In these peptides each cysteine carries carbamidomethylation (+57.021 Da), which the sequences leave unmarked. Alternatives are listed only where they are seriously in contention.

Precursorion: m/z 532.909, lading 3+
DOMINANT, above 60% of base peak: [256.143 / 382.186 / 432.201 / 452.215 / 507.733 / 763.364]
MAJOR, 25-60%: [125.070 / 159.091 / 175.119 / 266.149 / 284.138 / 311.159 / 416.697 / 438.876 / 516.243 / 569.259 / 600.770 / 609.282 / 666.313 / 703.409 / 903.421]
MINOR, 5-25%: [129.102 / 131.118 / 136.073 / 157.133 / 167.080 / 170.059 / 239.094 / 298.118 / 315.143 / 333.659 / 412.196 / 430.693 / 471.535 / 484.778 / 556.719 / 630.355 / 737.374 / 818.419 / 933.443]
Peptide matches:
* LAPWQAS[Phospho]PPHPCR, confident
Bond coverage: 6 of 12 | Protein match: Structure-specific endonuclease subunit SLX4 (SLX4, Q8IY92) | Residues the ladder does not order: L1-A2, P3-S7, P11-C12
What each peak is: {"157.13": "a2", "159.09": "W immonium", "175.12": "y1", "256.14": "int. PW-CO", "284.14": "int. PW", "315.14": "int. WQ", "333.66": "y5(2+)", "382.19": "y6(2+)", "412.20": "int. PWQ", "416.70": "y7-H3PO4(2+)", "432.20": "y3", "452.22": "y8-H3PO4(2+)", "471.54": "y11(3+)", "516.24": "y9-H3PO4(2+)", "556.72": "y9-NH3(2+)", "569.26": "y4", "609.28": "y10-H3PO4(2+)", "666.31": "y5", "763.36": "y6", "903.42": "y8-H3PO4"}

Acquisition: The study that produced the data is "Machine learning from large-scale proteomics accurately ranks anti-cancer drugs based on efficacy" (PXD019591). Species sampled: Homo sapiens. Conditions of this sample: material: cancer cell line. The proteins underwent trypsin digestion. Acquisition was done on Q Exactive Plus.